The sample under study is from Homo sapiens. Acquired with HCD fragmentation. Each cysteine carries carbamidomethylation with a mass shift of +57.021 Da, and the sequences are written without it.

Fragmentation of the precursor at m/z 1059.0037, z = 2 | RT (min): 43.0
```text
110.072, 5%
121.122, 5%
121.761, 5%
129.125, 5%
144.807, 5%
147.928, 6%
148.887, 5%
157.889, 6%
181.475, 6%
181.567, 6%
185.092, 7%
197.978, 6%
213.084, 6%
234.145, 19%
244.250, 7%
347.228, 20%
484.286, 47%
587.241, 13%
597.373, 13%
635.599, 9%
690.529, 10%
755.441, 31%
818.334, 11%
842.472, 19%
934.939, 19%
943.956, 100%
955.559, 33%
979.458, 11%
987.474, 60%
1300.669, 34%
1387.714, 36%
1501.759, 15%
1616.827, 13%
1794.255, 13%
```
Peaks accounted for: 234.145 = y2, 347.228 = y3, 484.286 = y4, 597.373 = y5, 755.441 = y7, 842.472 = y8, 955.559 = y9, 1300.669 = y12, 1387.714 = y13, 1501.759 = y14, 943.956 = y18^2, 987.474 = y19^2, 213.084 = b2-H2O, 185.092 = internal SP, 587.241 = internal PSSNNS, 110.072 = imm(H)
Top candidate: [Acetyl]-TSPSSNNSSEELSSALHLSK
P(correct): 0.99
Molecular formula: C86H141N25O37
Calculated mass: 2115.9920 Da
Precursor error: +0.4 ppm
Backbone bonds with an ion: 12 of 19
From protein: N-terminal EF-hand calcium-binding protein 1 (NECAB1, Q8N987)
Position in protein: 7-26
Precursor neutral mass: 2115.993 Da
Residues whose order the peaks leave open: P3-N6, S9-E11, S14-A15, S19-K20